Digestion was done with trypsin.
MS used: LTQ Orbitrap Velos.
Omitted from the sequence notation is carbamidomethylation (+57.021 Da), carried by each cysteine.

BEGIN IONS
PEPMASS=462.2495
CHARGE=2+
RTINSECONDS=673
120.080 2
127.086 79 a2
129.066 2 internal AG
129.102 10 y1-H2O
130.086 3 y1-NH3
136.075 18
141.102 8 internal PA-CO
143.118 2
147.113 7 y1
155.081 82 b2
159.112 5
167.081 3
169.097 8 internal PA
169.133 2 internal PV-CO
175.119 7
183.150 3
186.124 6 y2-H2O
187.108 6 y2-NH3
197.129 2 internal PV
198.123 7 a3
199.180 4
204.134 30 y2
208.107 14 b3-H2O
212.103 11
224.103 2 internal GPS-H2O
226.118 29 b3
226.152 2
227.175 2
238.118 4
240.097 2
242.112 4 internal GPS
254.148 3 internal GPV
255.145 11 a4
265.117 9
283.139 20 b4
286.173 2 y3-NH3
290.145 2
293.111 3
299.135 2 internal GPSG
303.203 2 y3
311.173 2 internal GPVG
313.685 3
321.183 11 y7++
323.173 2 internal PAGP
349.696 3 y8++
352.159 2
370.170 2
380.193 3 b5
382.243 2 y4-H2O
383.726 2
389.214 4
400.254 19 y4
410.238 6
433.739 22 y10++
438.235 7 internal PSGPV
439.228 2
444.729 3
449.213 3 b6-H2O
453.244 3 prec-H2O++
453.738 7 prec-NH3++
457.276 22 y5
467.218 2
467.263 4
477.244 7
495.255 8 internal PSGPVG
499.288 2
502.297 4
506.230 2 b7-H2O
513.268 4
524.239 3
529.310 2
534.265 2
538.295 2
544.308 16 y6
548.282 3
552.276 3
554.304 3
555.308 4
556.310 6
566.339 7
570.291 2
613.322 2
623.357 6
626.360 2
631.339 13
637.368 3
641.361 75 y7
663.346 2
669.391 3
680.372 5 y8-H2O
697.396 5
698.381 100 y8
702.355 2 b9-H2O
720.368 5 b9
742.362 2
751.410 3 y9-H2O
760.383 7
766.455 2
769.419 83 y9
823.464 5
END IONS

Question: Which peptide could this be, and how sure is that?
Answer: GPAGPSGPVGK
Conf.: secure

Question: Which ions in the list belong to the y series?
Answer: y1, y2, y3, y4, y5, y6, y7, y8, y9 and y10.

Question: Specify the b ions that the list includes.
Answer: b2, b3, b4, b5 and b9.

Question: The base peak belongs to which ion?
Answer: m/z 698.381 is assigned as y8, that is, the last 8 residues (GPSGPVGK), charge 1+.

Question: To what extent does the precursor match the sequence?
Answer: Theory gives m/z 462.2509; the error is then -3.0 ppm.